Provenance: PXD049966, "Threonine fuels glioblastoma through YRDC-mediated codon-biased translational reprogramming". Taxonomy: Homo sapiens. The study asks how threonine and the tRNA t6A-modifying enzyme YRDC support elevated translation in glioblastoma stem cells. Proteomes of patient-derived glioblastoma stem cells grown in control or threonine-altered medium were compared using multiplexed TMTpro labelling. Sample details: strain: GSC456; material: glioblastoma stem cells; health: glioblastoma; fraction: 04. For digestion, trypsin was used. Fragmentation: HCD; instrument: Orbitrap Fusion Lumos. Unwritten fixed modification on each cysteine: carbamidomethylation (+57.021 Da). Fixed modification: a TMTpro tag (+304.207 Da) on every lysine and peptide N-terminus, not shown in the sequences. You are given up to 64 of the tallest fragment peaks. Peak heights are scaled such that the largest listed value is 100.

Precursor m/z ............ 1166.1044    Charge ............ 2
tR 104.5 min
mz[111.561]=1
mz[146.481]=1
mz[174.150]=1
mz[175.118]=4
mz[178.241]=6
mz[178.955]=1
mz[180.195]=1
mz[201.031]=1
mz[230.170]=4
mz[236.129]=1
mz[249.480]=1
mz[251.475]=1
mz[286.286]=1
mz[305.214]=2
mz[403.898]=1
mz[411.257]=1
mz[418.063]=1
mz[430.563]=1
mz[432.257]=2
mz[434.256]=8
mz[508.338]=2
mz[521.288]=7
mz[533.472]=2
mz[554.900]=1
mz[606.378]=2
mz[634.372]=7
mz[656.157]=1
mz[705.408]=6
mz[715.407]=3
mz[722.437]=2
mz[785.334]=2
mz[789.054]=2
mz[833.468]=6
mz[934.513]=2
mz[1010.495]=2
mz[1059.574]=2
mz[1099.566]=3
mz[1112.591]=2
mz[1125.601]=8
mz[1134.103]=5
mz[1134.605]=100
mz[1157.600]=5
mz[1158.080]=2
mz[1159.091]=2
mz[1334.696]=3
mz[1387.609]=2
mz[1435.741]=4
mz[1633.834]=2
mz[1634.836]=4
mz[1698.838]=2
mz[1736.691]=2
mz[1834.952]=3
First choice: ESLAQTSSTITESLM(+15.99)GISR (prob. 90%)
PTMs: oxidation on M15; Molecular formula: C90[13C]7H168N24[15N]2O37S; Calculated mass: 2330.1960 Da; Precursor error: -0.7 ppm; Explained intensity: 27%; Bonds covered: 8 of 18; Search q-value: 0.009; Protein match: Vesicle transport protein SEC20 (BNIP1, Q12981); Residues: 129-147; Measured neutral mass: 2330.194 Da
Fragment annotation: {"175.118": "y1", "305.214": "intact tag", "432.257": "y4", "434.256": "b1", "521.288": "b2", "606.378": "a3", "634.372": "b3", "705.408": "b4", "715.407": "y7-CH4SO", "833.468": "b5", "934.513": "b6", "1134.103": "p-CH4SO 2+", "1157.600": "p-NH3 2+", "1633.834": "y16-CH4SO", "1634.836": "y16-CH4SO isotope"}